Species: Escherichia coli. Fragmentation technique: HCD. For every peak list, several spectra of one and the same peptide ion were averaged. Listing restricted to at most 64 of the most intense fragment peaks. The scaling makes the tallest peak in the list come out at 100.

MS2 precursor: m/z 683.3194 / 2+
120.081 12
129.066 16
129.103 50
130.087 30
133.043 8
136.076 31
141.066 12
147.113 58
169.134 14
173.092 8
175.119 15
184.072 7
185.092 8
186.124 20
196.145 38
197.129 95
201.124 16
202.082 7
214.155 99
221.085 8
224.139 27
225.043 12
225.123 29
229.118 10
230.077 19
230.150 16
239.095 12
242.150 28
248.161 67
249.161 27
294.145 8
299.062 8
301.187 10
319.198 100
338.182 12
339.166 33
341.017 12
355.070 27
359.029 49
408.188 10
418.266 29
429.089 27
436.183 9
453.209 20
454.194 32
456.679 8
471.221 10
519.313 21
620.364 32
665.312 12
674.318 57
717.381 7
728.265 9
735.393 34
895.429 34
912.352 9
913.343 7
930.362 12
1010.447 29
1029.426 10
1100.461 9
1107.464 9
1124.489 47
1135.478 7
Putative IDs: {"QLNDC[Carbamidomethyl]DTTVATK": "99%"}
Mods: carbamidomethylation on C5
Molecular formula: C54H92N16O23S
Calculated mass: 1364.6242 Da
Share of listed intensity explained: 65%
Bond coverage: 10 of 11
Ions assigned:
147.113 → y1
248.161 → y2
319.198 → y3
418.266 → y4
519.313 → y5
620.364 → y6
735.393 → y7
1010.447 → y9
1124.489 → y10
242.150 → b2
471.221 → b4
129.103 → y1-H2O
130.087 → y1-NH3
230.150 → y2-H2O
301.187 → y3-H2O
717.381 → y7-H2O
1107.464 → y10-NH3
224.139 → b2-H2O
225.123 → b2-NH3
338.182 → b3-H2O
339.166 → b3-NH3
453.209 → b4-H2O
454.194 → b4-NH3
728.265 → b6-H2O
930.362 → b8-H2O
1029.426 → b9-H2O
1100.461 → b10-H2O
214.155 → a2
674.318 → parent-H2O++
173.092 → int AT
201.124 → int TV
202.082 → int ND-CO
230.077 → int ND
133.043 → immonium C(cam)
249.161 → y2 iso1